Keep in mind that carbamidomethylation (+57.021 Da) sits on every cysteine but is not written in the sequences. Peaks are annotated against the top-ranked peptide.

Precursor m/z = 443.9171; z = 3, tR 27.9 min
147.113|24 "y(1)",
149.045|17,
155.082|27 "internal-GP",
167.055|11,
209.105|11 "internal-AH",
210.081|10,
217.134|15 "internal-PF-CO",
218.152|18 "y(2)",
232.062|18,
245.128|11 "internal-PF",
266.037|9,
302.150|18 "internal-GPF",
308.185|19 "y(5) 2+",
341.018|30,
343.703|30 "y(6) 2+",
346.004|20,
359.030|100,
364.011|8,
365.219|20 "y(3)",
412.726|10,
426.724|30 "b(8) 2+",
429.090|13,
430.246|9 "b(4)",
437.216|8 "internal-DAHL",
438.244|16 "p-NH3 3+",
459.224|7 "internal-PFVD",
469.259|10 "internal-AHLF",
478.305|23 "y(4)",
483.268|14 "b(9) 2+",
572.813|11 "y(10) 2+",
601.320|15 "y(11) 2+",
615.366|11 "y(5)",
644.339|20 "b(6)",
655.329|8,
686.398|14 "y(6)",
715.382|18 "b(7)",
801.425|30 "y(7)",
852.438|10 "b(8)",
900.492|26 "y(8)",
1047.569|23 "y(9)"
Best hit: KGPFVDAHLFAK
Match confidence: near certain
Elemental formula: C64H96N16O15; Monoisotopic mass: 1328.7241 Da; Share of listed intensity explained: 66%; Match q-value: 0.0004

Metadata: Proteolysis was carried out with trypsin. Run on Q Exactive HF, fragmented with HCD.